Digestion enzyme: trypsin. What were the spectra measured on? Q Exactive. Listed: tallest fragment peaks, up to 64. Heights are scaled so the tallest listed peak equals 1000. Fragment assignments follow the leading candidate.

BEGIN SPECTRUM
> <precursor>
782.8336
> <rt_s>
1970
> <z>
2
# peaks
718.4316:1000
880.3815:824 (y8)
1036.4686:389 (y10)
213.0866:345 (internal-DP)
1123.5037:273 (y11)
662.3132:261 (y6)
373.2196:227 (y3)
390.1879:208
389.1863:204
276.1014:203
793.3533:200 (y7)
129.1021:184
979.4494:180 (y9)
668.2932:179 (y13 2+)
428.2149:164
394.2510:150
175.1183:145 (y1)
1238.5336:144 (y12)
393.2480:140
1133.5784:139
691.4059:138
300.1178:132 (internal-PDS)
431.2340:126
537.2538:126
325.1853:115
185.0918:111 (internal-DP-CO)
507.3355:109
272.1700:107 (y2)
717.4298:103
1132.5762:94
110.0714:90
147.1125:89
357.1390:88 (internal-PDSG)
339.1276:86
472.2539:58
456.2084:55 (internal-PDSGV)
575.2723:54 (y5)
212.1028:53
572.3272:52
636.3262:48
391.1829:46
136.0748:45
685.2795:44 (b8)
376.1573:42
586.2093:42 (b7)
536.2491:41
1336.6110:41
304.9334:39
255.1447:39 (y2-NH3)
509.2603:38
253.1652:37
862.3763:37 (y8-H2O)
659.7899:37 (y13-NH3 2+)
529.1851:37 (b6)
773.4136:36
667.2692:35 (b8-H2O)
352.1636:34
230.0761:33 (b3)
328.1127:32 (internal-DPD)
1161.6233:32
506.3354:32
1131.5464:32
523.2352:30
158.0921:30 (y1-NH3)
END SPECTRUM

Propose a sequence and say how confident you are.
GGDPDSGVSMSSDTPR (confident)